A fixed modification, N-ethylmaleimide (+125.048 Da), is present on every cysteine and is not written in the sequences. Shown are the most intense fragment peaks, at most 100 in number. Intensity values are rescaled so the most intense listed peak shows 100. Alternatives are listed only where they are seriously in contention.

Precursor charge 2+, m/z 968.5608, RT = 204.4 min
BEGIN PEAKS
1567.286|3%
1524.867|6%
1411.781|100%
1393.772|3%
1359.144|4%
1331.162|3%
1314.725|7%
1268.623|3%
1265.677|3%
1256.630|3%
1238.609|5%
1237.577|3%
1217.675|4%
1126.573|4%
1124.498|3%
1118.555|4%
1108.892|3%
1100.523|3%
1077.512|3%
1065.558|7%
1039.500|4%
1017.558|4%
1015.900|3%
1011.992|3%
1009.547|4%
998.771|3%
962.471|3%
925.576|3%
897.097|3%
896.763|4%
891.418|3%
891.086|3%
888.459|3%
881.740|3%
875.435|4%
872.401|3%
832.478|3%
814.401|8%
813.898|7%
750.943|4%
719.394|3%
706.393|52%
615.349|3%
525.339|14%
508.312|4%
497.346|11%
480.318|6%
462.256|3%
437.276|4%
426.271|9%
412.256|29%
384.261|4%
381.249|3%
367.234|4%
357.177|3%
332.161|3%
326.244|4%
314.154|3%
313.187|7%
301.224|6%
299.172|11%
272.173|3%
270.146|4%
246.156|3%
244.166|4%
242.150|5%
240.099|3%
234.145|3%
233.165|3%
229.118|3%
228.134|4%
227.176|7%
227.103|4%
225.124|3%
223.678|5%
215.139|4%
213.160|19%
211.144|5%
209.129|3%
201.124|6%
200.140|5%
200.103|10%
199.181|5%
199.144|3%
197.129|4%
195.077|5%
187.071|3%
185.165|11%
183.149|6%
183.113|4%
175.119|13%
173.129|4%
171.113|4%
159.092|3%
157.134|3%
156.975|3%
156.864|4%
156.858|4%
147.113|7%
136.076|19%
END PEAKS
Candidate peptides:
- LVAQLPPSINALTGVDLSK (confidence 99%)
Mods: none; Chemical formula: C87H150N22O27; Matched intensity: 57%; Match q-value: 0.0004; Source protein: Flotillin-2 (Flo2, O61492); Residues: 410-428; Order not fixed by the main ion series: L1-V2, A3-Q4, S8-I9, N10-A11, T13-V15, D16-L17
Explained peaks: y1 147.113, internal VA 171.113, internal SI-CO 173.129, internal SI-H2O 183.113, internal LP-CO 183.149, a2 185.165, internal LT-H2O 197.129, internal AQ 200.103, internal IN-CO 200.140, internal SI 201.124, internal LP 211.144, b2 213.160, internal LT 215.139, internal IN 228.134, internal DL 229.118, y2 234.145, internal QL 242.150, internal VAQ 299.172, internal AQL 313.187, a4 384.261, b4 412.256, y4 462.256, a5 497.346, b5-NH3 508.312, b5 525.339, y14²⁺ 706.393, y7 719.394, y8 832.478, y10 1017.558, y12 1217.675, y13 1314.725, y14-H2O 1393.772, y14 1411.781, y15 1524.867

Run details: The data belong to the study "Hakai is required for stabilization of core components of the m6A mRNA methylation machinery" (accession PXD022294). The sample comes from Drosophila melanogaster. The sample was digested using trypsin. The fragmentation method was HCD, and the measurements were made on Q Exactive Plus.